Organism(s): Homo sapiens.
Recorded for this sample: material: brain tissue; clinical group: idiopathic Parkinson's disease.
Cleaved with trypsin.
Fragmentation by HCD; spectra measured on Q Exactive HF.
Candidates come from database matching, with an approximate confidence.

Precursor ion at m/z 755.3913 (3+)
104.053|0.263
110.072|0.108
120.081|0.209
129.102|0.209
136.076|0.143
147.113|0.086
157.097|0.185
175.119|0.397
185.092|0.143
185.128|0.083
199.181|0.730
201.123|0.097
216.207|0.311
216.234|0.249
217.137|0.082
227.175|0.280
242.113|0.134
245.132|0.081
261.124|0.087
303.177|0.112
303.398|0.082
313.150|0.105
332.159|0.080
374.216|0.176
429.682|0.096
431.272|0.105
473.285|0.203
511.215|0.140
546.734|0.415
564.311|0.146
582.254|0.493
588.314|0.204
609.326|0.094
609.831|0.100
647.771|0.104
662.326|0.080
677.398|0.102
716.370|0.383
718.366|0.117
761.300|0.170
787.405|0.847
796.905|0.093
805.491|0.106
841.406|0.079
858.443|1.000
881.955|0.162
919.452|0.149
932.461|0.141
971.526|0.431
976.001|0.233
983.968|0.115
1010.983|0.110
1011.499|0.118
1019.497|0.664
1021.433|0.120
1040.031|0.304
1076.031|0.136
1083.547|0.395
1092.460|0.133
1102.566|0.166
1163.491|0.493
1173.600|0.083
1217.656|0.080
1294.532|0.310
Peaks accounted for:
175.119	y1+ +R
564.311	y4+ +FLE
677.398	y5+ +I
805.491	y6+ +K
1217.656	y10+
609.326	y10++
787.405	y14++
983.968	y18++
1019.497	y19++ +A
1076.031	y20++ +I
227.175	b2+ +II
1010.983	y19-NH3++
199.181	a2+
120.081	immonium F
609.831	y10++ iso1
Putative IDs:
1) IIAEGANGPTTPEADKIFLER + a sodium ion in place of a proton (+21.982 Da) (site open) (40%)
2) something else (60%)